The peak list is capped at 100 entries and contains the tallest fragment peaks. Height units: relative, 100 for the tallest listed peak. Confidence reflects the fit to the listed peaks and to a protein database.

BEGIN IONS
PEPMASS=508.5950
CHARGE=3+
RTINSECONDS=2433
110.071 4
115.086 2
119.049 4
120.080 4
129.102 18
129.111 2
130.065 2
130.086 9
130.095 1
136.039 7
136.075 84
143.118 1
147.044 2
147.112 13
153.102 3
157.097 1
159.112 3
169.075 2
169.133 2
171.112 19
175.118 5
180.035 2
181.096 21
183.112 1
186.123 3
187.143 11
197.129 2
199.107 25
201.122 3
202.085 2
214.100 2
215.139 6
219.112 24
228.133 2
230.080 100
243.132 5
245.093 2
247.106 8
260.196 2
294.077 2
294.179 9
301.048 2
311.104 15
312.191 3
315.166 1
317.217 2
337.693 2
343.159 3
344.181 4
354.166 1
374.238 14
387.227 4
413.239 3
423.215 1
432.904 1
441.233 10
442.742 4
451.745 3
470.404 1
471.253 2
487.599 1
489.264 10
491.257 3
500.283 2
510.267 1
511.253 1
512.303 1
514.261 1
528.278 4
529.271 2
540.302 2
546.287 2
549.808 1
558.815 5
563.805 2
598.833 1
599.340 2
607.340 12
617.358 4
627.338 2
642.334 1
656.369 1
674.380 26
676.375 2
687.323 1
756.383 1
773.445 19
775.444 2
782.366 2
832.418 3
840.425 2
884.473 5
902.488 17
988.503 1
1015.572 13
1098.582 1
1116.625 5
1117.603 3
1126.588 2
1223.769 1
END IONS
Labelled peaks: 147.11 (y1); 260.20 (y2); 317.22 (y3); 159.11 (y3^2+); 374.24 (y4); 489.26 (y5); 617.36 (y6); 674.38 (y7); 337.69 (y7^2+); 773.45 (y8); 387.23 (y8^2+); 902.49 (y9); 451.75 (y9^2+); 1015.57 (y10); 1116.63 (y11); 558.82 (y11^2+); 607.34 (y12^2+); 311.10 (b2); 129.10 (y1-H2O); 130.09 (y1-NH3); 471.25 (y5-H2O); 656.37 (y7-H2O); 884.47 (y9-H2O); 442.74 (y9-H2O^2+); 549.81 (y11-H2O^2+); 247.11 (b2-CH4SO); 143.12 (internal GL-CO); 157.10 (internal VG); 171.11 (internal GL); 181.10 (internal PT-H2O); 186.12 (internal GK); 187.14 (internal TI-CO); 197.13 (internal TI-H2O); 199.11 (internal PT); 215.14 (internal TI); 228.13 (internal GGL); 243.13 (internal IE); 245.09 (internal M(ox)P); 294.18 (internal PTI-H2O); 312.19 (internal PTI); 343.16 (internal DGGL); 344.18 (internal TIE); 441.23 (internal PTIE); 540.30 (internal PTIEV); 136.08 (immonium Y)
Possible identities:
1. YM(ox)PTIEVGKDGGLK (99%)
Mods: oxidation on M2; Chemical formula: C67H110N16O22S; Error: -4.6 ppm; Explained intensity: 64%; Bonds covered: 12 of 13; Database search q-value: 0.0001; From protein: Rhamnogalacturonan lyase domain-containing protein (NITMOv2_3655, A0A0K2GHF5); Position in protein: 71-84; Protein's organism: Nitrospira moscoviensis; Precursor neutral mass: 1522.763 Da

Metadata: Taxon: Nitrospira moscoviensis. Recorded for this sample: run type: fraction series; strain: M-1; genome: NZ_CP011801.1; material: cells; medium: NOB mineral salts medium with nitrite; setting: membrane bioreactor, steady state; extract: soluble protein fraction, high pH reversed-phase fractionated; fraction: high pH fraction 4. The proteins underwent trypsin digestion. Instrument of acquisition: Q Exactive.